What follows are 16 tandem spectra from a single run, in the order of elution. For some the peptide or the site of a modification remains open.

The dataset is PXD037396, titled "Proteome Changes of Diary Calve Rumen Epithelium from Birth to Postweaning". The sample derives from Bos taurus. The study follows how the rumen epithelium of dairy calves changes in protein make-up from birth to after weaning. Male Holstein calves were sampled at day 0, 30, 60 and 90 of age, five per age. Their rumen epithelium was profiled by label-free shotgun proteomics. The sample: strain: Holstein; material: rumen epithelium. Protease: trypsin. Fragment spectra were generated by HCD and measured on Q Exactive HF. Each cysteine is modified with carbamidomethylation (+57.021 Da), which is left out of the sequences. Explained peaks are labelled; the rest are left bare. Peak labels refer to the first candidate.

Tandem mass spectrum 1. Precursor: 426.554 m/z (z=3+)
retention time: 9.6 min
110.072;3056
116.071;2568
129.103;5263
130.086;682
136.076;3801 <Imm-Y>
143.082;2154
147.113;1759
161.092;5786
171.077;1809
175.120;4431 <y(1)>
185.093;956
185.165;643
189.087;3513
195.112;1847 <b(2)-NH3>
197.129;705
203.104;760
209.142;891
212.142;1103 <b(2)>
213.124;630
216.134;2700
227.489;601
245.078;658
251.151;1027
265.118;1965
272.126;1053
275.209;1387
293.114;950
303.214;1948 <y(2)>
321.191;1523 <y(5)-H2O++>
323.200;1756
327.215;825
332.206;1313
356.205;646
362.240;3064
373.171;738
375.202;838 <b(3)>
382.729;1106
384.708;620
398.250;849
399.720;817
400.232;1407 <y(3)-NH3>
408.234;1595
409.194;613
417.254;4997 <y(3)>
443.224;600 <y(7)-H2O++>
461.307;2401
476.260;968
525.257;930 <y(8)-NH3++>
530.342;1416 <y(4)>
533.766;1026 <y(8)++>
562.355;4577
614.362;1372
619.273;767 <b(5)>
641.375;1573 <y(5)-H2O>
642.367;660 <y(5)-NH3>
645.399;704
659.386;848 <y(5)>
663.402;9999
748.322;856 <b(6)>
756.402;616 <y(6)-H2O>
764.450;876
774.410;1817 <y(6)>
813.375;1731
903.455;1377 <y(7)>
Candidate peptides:
  T[Dehydrated]KYEDEINKR	fairly confident
Matched intensity: 31%
Order taken from the database: T1-K2

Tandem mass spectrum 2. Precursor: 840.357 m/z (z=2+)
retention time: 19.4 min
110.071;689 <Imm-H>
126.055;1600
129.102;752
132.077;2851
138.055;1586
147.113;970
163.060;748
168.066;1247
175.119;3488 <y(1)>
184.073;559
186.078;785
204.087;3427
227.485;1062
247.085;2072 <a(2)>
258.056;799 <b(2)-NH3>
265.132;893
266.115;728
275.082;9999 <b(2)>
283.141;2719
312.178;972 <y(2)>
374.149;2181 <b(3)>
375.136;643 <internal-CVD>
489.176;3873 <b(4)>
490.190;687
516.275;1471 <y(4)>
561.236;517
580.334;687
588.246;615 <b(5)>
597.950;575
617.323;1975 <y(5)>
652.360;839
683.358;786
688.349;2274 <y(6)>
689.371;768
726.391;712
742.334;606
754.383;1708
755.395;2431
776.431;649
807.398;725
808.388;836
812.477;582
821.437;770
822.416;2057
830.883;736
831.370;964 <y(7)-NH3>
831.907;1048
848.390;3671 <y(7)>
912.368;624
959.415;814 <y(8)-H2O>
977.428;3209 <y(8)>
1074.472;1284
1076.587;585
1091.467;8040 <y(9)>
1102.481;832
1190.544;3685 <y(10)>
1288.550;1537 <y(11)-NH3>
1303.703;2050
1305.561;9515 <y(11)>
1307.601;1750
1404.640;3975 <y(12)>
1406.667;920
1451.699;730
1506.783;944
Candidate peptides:
  NCVDVNECATGFHR as its M+1 isotope	confident
Matched intensity: 58%
Protein's organism: Bos taurus
Order taken from the database: N1-C2, G11-F12

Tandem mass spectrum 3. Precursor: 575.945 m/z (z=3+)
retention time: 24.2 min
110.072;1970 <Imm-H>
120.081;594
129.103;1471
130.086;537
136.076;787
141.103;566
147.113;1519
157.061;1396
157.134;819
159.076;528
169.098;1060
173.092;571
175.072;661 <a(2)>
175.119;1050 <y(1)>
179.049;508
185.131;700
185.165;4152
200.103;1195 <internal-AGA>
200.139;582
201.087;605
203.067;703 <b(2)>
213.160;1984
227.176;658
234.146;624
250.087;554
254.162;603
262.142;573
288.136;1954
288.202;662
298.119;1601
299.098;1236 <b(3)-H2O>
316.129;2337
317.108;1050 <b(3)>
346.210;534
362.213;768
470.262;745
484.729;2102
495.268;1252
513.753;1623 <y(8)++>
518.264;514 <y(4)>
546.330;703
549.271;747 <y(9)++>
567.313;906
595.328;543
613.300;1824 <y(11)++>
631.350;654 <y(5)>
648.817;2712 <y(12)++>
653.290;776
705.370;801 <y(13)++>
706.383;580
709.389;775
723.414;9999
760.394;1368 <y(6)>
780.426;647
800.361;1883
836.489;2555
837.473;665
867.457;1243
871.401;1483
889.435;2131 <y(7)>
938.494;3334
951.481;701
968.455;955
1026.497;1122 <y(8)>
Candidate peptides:
  N[Deamidated]SNLAGAAHEELQQSR	fairly confident
  NSN[Deamidated]LAGAAHEELQQSR	doubtful
Matched intensity: 26%
Protein's organism: Bos taurus
Order taken from the database: N1-S2, G6-A7, Q13-S15

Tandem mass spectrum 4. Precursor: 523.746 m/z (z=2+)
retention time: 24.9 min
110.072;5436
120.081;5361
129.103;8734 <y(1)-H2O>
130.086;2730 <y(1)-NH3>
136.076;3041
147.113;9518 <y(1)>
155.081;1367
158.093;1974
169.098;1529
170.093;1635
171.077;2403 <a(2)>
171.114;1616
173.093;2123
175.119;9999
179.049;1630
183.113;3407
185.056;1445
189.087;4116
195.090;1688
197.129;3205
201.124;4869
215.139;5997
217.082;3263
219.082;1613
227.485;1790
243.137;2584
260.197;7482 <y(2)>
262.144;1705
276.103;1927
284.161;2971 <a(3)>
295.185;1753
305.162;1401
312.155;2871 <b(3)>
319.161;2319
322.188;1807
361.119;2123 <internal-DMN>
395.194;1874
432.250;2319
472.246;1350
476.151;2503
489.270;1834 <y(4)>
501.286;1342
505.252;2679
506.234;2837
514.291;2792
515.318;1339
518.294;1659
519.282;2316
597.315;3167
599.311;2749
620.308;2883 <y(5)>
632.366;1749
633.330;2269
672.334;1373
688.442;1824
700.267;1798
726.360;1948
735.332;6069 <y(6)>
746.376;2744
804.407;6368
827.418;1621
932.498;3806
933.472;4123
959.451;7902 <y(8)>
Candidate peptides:
  SE[Dehydrated]IDMNDIK	doubtful
  S[Dehydrated]EIDMNDIK	doubtful
  SEID[Dehydrated]MNDIK	doubtful

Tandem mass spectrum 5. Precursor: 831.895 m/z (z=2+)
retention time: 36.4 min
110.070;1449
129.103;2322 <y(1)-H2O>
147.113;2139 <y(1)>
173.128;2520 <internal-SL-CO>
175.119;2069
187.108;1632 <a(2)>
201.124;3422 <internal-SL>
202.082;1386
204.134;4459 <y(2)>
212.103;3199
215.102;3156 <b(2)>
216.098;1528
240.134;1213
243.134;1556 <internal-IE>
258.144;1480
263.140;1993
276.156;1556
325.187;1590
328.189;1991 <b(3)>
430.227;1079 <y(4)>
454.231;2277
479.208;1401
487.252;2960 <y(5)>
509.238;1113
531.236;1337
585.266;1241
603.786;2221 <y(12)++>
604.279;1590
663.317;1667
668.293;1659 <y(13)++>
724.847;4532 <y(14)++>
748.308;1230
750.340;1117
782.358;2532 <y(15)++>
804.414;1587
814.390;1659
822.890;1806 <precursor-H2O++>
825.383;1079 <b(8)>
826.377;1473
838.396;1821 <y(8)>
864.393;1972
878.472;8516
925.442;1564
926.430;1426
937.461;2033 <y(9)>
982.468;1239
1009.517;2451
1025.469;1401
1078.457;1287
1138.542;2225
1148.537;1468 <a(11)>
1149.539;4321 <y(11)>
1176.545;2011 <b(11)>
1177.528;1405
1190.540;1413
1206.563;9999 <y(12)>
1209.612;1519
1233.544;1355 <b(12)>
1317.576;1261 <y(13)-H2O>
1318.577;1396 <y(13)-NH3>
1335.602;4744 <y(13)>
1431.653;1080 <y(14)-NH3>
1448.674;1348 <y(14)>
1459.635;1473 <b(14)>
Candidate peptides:
  VDIEGPDVSLEGPEGK, carrying a sodium ion in place of a proton (+21.982 Da) at an undetermined site	fairly confident
Protein's organism: Bos taurus

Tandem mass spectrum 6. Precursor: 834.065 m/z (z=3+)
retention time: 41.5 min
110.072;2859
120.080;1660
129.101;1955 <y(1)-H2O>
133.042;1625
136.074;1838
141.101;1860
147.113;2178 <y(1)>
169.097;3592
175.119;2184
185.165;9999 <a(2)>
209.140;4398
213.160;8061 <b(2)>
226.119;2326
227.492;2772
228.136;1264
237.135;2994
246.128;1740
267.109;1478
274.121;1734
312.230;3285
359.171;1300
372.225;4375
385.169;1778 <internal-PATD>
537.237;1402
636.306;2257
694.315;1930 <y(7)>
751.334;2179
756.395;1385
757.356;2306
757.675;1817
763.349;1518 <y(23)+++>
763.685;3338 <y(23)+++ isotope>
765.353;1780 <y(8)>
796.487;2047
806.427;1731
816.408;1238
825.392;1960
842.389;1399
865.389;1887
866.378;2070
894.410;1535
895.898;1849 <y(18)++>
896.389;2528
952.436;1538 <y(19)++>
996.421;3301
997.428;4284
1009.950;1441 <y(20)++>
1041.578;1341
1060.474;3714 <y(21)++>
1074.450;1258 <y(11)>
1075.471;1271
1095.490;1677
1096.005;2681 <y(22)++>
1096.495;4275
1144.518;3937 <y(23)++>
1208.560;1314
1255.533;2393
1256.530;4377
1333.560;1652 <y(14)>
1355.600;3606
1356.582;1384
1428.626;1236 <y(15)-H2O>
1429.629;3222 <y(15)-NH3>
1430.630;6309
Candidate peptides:
  VIPATDLSEQISTAGTEASGTGNMK with a sodium ion in place of a proton (+21.982 Da); the site is not settled	tentative

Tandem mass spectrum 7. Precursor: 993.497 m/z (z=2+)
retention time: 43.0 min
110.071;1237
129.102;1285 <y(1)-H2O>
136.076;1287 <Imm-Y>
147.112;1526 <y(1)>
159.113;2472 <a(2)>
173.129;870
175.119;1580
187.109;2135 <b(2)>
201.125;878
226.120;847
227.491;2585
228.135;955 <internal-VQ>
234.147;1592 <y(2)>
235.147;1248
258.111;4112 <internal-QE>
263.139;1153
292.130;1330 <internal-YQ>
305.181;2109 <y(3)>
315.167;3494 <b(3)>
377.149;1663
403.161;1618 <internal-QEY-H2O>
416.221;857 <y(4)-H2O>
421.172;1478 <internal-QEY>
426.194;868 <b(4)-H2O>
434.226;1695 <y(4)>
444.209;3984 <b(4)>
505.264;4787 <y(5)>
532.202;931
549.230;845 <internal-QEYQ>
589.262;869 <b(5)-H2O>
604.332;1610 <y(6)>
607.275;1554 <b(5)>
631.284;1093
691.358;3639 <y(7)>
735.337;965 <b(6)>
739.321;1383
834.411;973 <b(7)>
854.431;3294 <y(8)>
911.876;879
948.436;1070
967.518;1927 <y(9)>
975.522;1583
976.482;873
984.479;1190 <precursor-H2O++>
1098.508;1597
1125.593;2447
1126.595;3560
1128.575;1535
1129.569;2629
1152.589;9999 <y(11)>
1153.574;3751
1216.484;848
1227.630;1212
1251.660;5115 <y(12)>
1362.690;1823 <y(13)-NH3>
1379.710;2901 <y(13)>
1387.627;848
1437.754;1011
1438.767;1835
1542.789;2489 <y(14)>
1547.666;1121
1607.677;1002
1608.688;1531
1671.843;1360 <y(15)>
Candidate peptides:
  SVQEYQVGQLYSVAEASK	confident
Matched intensity: 64%
Protein's organism: Bos taurus
Cleavage: one end was not made by the enzyme
Order taken from the database: S1-V2, G8-Q9

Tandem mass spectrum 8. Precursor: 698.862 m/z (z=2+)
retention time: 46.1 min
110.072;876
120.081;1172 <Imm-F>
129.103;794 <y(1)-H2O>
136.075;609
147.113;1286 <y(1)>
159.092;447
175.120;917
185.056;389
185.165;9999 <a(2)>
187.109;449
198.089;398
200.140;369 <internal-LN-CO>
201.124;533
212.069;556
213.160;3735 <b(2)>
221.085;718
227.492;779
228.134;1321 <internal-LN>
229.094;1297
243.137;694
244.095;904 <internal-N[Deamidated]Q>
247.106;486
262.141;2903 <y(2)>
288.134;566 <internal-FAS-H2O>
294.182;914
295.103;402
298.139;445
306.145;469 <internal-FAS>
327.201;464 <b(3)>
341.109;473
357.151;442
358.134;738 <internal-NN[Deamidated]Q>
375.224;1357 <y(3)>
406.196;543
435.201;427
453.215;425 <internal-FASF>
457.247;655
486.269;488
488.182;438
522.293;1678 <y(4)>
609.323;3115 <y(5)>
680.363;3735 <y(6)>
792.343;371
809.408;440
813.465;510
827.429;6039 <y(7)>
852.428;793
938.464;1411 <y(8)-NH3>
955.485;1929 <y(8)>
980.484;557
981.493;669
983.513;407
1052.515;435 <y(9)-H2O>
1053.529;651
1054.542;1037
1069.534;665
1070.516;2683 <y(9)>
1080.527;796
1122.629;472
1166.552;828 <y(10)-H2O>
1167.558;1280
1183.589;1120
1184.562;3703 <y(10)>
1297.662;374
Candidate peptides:
  VLNN[Deamidated]QFASFIDK	fairly confident
  VLN[Deamidated]NQFASFIDK	doubtful
Matched intensity: 68%
Protein's organism: Bos taurus
Order taken from the database: V1-L2

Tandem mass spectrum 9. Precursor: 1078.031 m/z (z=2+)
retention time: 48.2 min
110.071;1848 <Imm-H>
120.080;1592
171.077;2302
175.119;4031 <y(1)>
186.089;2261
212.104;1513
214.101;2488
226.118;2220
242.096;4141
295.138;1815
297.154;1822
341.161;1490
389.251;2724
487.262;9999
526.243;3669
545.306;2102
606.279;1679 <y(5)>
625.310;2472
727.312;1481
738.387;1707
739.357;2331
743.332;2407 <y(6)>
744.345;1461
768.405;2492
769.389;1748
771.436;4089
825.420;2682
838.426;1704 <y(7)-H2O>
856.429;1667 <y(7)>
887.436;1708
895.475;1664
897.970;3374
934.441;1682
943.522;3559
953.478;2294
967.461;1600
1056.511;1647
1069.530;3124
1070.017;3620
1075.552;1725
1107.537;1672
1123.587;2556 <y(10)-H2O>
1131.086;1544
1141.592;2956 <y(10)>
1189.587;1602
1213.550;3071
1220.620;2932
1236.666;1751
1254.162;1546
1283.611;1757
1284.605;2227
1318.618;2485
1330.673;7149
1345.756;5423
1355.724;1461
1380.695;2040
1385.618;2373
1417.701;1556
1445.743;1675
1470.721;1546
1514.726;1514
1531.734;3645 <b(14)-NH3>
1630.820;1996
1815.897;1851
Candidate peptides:
  NMDPLNDNVATLLHQSTDR as its M+1 isotope	tentative
  NMDPLNDN[Deamidated]VATLLHQSTDR	doubtful

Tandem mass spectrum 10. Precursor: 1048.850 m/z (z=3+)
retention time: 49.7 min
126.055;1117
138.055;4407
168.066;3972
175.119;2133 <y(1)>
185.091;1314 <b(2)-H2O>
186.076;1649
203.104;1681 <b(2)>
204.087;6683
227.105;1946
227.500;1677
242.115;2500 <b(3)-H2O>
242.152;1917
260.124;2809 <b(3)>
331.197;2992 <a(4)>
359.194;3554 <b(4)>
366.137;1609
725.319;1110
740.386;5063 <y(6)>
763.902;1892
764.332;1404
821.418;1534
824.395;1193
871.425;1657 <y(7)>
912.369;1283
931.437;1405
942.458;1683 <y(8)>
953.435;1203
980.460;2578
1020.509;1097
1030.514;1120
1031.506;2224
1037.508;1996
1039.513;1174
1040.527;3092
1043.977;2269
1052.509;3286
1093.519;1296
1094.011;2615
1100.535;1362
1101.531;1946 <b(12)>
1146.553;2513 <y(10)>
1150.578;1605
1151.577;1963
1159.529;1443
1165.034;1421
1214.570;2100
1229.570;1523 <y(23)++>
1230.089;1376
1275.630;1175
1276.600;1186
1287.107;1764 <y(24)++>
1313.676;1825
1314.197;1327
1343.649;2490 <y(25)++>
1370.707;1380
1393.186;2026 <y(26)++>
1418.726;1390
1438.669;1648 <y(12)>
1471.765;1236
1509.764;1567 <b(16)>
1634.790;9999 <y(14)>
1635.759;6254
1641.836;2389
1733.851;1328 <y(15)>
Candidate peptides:
  TTGVVLDSGDGVTHAVPVYEGFAMPHSIMR as its M+1 isotope	confident
Matched intensity: 37%
Order taken from the database: S8-V12, T13-A15, P17-V18, Y19-E20, G21-F22, P25-M29

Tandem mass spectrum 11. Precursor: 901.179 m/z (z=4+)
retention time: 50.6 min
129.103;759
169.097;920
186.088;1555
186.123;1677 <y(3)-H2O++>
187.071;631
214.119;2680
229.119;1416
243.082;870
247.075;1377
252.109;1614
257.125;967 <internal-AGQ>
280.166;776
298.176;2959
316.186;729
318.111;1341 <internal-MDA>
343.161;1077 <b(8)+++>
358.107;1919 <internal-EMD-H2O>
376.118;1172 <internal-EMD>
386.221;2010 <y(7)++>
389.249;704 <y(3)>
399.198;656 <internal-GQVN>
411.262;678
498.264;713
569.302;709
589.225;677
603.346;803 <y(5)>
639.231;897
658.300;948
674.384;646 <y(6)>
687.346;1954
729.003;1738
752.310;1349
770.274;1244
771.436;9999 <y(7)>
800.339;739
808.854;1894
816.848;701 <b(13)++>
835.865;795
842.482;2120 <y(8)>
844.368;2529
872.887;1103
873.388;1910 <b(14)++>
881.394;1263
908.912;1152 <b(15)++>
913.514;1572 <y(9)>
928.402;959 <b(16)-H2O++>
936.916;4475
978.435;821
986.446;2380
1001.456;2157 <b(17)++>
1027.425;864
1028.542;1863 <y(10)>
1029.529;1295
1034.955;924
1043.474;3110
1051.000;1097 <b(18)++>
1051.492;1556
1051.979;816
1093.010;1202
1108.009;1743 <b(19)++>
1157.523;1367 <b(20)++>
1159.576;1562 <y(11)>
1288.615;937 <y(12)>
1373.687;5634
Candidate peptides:
  KN[Deamidated]HEEEMKEFSNQLAGQVNVEMDAAPAVDLTR	tentative
  KNHEEEMKEFSN[Deamidated]QLAGQVNVEMDAAPAVDLTR	doubtful
  KNHEEEMKEFSNQ[Deamidated]LAGQVNVEMDAAPAVDLTR	doubtful
Protein's organism: Bos taurus

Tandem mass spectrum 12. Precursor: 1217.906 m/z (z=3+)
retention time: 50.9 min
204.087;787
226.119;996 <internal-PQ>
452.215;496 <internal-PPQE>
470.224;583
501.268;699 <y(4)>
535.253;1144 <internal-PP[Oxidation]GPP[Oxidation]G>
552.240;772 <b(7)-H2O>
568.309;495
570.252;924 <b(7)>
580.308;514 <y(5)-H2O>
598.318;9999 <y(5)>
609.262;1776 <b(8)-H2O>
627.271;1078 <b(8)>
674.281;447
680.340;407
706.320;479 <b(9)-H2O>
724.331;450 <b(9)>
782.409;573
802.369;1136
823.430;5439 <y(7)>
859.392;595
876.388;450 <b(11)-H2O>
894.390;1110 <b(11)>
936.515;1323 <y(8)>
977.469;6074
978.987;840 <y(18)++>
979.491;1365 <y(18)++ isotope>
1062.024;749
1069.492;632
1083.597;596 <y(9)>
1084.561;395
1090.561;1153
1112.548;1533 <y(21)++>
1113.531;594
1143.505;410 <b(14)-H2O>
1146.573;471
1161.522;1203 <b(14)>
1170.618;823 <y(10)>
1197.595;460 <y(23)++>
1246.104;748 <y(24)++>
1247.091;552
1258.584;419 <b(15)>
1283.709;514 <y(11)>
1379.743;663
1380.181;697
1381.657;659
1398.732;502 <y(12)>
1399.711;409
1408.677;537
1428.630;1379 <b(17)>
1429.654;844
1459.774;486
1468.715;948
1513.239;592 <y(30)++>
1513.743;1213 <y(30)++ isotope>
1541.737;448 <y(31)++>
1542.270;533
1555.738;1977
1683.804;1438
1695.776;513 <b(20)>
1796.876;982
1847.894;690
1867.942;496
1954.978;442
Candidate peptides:
  TGDAGPAGPP[Oxidation]GPP[Oxidation]GPP[Oxidation]GPP[Oxidation]GPPSGGYDLSFLPQPPQEK	doubtful

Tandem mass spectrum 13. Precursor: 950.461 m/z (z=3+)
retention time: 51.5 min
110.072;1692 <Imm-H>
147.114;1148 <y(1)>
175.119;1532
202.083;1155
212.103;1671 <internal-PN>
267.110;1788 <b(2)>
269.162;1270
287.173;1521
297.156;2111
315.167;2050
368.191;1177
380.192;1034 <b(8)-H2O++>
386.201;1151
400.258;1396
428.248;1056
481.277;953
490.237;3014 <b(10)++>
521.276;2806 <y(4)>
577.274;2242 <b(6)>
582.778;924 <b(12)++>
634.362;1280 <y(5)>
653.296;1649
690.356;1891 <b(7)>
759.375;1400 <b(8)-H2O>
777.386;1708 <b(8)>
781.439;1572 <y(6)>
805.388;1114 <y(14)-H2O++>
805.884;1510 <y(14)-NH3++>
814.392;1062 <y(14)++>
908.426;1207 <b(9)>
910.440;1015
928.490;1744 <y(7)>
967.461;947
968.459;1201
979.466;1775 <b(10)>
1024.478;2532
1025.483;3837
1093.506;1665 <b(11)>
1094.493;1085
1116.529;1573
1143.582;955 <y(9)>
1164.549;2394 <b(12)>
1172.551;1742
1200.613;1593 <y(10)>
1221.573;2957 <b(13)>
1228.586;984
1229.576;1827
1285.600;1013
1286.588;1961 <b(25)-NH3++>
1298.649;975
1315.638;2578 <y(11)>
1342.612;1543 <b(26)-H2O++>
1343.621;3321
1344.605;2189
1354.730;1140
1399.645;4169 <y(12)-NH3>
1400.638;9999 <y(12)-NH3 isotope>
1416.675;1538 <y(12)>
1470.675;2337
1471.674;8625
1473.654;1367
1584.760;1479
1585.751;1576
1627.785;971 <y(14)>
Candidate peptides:
  HEGPGVLSMANAGPNTN[Deamidated]GSQFFICTIK as its M+1 isotope	fairly confident
Matched intensity: 53%
Protein's organism: Bos taurus
Order taken from the database: H1-E2, G3-V6, P14-N15, S19-Q20, C24-I26

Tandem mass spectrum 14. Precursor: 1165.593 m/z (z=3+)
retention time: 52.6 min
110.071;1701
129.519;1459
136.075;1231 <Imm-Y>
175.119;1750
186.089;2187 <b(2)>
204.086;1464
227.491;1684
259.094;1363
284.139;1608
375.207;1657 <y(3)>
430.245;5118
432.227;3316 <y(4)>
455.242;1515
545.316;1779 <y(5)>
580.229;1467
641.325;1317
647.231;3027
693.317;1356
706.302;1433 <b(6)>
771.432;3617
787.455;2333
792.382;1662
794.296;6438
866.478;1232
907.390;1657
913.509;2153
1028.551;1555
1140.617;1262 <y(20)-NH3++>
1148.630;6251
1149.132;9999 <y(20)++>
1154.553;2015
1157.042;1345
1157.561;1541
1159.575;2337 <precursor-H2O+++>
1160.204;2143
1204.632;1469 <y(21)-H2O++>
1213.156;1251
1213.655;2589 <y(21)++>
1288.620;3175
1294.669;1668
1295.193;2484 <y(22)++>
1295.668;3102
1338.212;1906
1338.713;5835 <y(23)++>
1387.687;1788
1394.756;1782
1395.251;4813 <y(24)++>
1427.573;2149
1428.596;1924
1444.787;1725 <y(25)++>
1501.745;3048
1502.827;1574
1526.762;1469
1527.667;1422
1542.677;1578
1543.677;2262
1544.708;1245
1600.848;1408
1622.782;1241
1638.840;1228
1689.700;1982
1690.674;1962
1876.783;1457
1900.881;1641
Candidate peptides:
  GQEEYVLSYEPVN[Deamidated]QQEVNYTRPVIILGPMK	tentative
  GQEEYVLSYEPVNQQEVN[Deamidated]YTRPVIILGPMK	doubtful
  GQEEYVLSYEPVNQQ[Deamidated]EVNYTRPVIILGPMK	doubtful
  GQEEYVLSYEPVNQ[Deamidated]QEVNYTRPVIILGPMK	doubtful

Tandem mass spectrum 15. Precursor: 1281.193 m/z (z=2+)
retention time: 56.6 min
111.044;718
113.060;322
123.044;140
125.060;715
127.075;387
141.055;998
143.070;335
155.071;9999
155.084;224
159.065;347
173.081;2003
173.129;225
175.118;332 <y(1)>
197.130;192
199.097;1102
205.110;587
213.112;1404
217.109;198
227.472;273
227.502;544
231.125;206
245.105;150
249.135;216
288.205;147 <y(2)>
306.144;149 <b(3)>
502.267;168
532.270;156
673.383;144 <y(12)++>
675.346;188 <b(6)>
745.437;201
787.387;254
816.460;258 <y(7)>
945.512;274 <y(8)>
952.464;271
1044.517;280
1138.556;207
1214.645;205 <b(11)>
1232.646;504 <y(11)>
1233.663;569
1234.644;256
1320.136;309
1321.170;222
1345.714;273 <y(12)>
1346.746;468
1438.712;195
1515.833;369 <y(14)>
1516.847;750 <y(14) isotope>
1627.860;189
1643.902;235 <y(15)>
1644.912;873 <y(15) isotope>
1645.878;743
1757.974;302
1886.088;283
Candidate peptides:
  YAAQLQQIQGLISSIEAQLSELR as its M+2 isotope	leaning
  YAAQLQQIQ[Deamidated]GLISSIEAQLSELR as its M+1 isotope	doubtful
Protein's organism: Bos taurus

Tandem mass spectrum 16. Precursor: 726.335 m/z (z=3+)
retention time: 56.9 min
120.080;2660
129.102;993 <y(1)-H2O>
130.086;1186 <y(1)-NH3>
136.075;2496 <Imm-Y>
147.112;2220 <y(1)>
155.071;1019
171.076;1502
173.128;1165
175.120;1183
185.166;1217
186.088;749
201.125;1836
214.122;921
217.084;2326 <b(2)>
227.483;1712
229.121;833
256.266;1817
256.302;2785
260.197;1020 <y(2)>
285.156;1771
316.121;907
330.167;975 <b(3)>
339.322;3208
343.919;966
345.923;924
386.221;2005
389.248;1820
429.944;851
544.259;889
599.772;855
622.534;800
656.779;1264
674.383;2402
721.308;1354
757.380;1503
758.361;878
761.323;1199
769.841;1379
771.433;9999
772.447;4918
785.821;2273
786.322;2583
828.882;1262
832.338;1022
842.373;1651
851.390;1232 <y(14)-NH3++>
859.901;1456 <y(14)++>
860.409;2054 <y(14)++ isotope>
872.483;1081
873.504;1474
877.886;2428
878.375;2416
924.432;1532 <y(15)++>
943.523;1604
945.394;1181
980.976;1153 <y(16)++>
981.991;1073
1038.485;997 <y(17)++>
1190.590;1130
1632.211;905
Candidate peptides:
  TDLEMQIESLNEELAYLK, carrying a calcium ion in place of two protons (+37.947 Da) at an undetermined site	tentative